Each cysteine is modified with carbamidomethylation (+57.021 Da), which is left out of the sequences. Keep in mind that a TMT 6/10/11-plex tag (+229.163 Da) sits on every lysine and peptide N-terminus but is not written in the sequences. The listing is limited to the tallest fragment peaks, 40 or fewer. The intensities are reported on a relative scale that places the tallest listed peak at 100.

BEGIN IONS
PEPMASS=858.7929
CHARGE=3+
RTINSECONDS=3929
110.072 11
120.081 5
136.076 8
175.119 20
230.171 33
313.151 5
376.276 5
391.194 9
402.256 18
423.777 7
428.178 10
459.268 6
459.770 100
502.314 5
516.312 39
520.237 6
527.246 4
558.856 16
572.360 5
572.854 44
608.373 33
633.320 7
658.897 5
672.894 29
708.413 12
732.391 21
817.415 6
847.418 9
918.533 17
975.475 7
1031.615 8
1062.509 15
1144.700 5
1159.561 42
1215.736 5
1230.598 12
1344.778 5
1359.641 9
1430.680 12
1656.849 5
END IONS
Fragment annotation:
175.119  y1 +R
391.194  y3 +SE
520.237  y4 +E
633.320  y5 +I
732.391  y6 +V
847.418  y7 +D
975.475  y8 +Q
1062.509  y9 +S
1159.561  y10 +P
1230.598  y11 +A
1359.641  y12 +E
1430.680  y13 +A
1656.849  y15 +LL
402.256  b3²⁺ +KTD
918.533  b4 +D
459.770  b4²⁺
1031.615  b5 +L
516.312  b5²⁺
1144.700  b6 +L
572.854  b6²⁺
1215.736  b7 +A
608.373  b7²⁺
1344.778  b8 +E
672.894  b8²⁺
708.413  b9²⁺ +A
313.151  int PSQ
428.178  int PSQD
527.246  int PSQDV
230.171  cleaved tag
Rank 1: KTDDLLAEAPSQDVIESER, probability 99%
PTMs: only the fixed ones | Precursor mass error: -0.8 ppm | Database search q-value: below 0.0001 | Taxon: Drosophila melanogaster | Order not fixed by the main ion series: K1-D3, S17-E18

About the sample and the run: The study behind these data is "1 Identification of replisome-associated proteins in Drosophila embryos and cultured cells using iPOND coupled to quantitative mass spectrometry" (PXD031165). Organism: Drosophila melanogaster. Recorded for this sample: extract: iPOND streptavidin pull-down of EdU-labelled nascent chromatin; multiplexed conditions: EdU pulse and thymidine chase replicates. The protease here was trypsin. The method of fragmentation was HCD.